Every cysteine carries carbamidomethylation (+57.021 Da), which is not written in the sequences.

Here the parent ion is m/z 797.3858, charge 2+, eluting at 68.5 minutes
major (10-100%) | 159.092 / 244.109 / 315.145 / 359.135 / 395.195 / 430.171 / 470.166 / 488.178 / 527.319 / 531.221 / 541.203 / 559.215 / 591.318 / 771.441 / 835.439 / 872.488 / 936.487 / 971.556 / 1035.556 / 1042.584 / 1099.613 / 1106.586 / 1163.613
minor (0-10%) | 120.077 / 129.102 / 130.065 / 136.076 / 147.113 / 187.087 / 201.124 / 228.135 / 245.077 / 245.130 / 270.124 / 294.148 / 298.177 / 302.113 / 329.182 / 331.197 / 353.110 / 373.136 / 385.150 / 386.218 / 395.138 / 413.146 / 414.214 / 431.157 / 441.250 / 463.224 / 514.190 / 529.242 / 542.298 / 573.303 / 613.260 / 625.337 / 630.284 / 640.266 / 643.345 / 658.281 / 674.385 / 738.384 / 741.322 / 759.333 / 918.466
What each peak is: 147.113 -> y1 +K, 294.148 -> y2 +M(ox), 395.195 -> y3 +T, 591.318 -> y5 +PV, 738.384 -> y6 +F, 835.439 -> y7 +P, 936.487 -> y8 +T, 1035.556 -> y9 +V, 1106.586 -> y10 +A, 1163.613 -> y11 +G, 245.077 -> b2 +ED, 431.157 -> b3 +W, 488.178 -> b4 +G, 559.215 -> b5 +A, 658.281 -> b6 +V, 759.333 -> b7 +T, 129.102 -> y1-H2O, 331.197 -> y3-CH4SO, 527.319 -> y5-CH4SO, 573.303 -> y5-H2O, 674.385 -> y6-CH4SO, 771.441 -> y7-CH4SO, 872.488 -> y8-CH4SO, 971.556 -> y9-CH4SO, 1099.613 -> y11-CH4SO, 413.146 -> b3-H2O, 470.166 -> b4-H2O, 541.203 -> b5-H2O, 741.322 -> b7-H2O, 531.221 -> a5, 201.124 -> int VT, 228.135 -> int GAV, 244.109 -> int WG, 245.130 -> int PF, 298.177 -> int VTP, 302.113 -> int DW, 315.145 -> int WGA, 329.182 -> int GAVT, 359.135 -> int DWG, 414.214 -> int WGAV, 430.171 -> int DWGA, 441.250 -> int PFPV, 542.298 -> int PFPVT, 159.092 -> imm W
Possible sequences: {"EDWGAVTPFPVTM(ox)K": "near certain, 99%"}
Error: +1.6 ppm
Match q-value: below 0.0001
Species: Sordaria macrospora
Order not shown by the fragments: E1-D2, P10-V11

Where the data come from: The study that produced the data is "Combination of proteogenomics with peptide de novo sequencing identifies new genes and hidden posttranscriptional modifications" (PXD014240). The sample was sourced from Sordaria macrospora. Recorded for this sample: strain: R19027 (wild type); genotype: wild type; genome: PRJNA391581; material: mycelium; time: 7 days; medium: BMM liquid medium; method: trypsin digestion, pH 8. Protease used: trypsin.